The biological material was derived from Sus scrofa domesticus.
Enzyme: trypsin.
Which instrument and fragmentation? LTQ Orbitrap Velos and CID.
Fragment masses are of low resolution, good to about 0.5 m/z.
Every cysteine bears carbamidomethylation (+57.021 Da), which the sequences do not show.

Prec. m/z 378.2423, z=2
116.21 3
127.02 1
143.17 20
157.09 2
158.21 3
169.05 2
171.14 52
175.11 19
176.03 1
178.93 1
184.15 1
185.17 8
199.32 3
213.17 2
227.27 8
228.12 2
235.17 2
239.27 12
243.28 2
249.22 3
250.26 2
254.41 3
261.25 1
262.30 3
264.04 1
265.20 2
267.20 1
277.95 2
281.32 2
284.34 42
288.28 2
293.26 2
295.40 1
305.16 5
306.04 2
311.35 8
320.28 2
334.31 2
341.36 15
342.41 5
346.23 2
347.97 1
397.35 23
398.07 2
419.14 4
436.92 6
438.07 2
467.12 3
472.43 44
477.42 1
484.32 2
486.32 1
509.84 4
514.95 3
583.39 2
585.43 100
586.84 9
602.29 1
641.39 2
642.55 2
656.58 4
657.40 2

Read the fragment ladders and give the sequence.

Precursor record: m/z 378.2423 | charge 2+ | neutral mass 754.470 Da.

Here is the y series, read from the C-terminus and starting from water plus a proton (19.018):
y1 175.11: +156.09 = R
y2 262.30: +87.19 = S
y4 472.43: +210.13 = a gap, perhaps L/I + P
y5 585.43: +113.00 = L/I
y6 656.58: +71.15 = A
From the end of the y ladder to the whole peptide (MH+): 98.90 = V

b series, reading in from the N-terminus, initial value a proton (1.007):
b2 171.14: +170.13 = a gap, perhaps A + V, or G + L/I
b3 284.34: +113.20 = L/I
b4 397.35: +113.01 = L/I
Interval from the last b ion to the full peptide (MH+ less H2O): 340.12 = residues not identified by this step

Across the two ladders, b 397.35 to the complement of y 262.30: 96.83 = P

The peptide VALIPSR is the match, with a theoretical mass of 754.470 Da. Caveat: nothing in these steps tells L from I.

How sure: good
Annotation:
585.43 y5
171.14 b2
472.43 y4
284.34 b3
397.35 b4
143.17 a2
175.11 y1
341.36 y3-H2O
656.58 y6
262.30 y2
158.21 y1-NH3